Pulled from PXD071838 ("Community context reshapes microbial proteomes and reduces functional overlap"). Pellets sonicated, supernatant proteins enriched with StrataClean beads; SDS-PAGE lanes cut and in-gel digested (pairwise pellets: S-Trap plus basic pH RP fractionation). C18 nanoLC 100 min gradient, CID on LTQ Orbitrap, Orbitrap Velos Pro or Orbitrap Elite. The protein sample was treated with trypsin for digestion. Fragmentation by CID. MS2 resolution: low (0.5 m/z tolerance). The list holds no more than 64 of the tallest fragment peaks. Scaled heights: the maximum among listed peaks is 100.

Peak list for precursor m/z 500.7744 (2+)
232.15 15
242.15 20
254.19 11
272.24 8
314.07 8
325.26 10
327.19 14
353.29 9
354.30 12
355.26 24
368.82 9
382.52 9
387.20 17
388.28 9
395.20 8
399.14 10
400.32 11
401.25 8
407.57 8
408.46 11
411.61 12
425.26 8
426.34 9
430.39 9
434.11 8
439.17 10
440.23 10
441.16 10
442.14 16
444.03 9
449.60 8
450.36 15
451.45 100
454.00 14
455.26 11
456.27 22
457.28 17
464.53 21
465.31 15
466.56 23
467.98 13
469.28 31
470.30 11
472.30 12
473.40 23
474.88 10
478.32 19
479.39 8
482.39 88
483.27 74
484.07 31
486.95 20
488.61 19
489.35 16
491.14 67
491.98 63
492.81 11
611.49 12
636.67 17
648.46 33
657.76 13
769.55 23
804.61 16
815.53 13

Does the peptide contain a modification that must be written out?
None to report.

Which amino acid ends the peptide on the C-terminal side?
Arginine (R).

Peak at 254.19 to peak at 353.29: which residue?
Observed difference: 99.10. Matching residue: valine (V). Residue mass: 99.07.

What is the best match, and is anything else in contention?
VPGVTLSDGR
Confidence: 0.98
Not ruled out: none

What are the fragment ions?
{"y9²⁺": 451.45, "y6": 648.46, "b8": 769.55, "y8": 804.61, "y2": 232.15, "b3": 254.19, "b4": 353.29, "y4": 434.11}

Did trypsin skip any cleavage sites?
No, none.

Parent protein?
Swt1-like HEPN domain-containing protein (SAMN02745229_01207, A0A1M5WZS4, Butyrivibrio fibrisolvens), residues 288 to 297.